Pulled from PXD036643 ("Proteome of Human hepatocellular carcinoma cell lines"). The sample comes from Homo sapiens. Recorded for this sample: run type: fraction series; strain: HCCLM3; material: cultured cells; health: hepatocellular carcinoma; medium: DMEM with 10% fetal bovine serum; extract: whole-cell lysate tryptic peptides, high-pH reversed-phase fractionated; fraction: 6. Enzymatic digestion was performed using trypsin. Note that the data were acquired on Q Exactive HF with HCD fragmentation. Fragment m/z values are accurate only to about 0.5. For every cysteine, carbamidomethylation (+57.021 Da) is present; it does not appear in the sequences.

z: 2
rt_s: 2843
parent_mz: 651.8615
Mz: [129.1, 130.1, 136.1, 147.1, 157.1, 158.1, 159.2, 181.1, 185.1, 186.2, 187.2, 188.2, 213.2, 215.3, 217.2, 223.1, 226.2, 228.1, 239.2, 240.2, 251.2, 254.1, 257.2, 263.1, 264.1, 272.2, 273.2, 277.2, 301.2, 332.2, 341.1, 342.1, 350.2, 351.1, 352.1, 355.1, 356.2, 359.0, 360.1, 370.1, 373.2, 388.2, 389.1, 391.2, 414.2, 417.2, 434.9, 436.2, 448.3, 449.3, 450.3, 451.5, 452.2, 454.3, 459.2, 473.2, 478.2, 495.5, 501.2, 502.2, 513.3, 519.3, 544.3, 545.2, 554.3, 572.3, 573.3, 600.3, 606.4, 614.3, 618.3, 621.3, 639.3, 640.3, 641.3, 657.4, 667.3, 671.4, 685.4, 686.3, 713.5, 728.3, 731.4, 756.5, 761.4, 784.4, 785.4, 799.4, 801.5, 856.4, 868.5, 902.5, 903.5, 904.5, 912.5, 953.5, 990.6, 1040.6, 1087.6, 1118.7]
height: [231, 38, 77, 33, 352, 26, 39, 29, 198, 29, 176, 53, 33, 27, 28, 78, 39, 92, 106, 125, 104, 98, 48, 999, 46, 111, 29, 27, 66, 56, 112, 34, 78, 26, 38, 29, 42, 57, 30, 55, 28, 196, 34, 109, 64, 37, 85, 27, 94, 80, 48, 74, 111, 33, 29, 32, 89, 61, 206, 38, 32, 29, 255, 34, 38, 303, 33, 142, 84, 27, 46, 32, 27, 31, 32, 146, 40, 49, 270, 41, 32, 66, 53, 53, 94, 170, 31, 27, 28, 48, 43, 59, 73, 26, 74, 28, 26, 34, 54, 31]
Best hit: AISYHLVQKPF - 0.99
PTMs: none; Formula: C63H95N15O15; Monoisotopic mass: 1301.7132 Da; Mass error: -3.7 ppm; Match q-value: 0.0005; Species: Homo sapiens; Measured neutral mass: 1301.708 Da; Specificity: one end was not made by the enzyme
Annotation: 136.1 (imm. Y); 157.1 (a2); 185.1 (b2); 254.1 (b3-H2O); 263.1 (y2); 272.2 (b3); 373.2 (y3-H2O); 391.2 (y3); 417.2 (b4-H2O); 434.9 (y7 2+); 501.2 (y4-H2O); 519.3 (y4); 544.3 (a5); 554.3 (b5-H2O); 572.3 (b5); 573.3 (b5 13C); 618.3 (y5); 657.4 (a6); 667.3 (b6-H2O); 685.4 (b6); 686.3 (b6 13C); 713.5 (y6-H2O); 731.4 (y6); 784.4 (b7); 785.4 (b7 13C); 868.5 (y7); 912.5 (b8); 1040.6 (b9)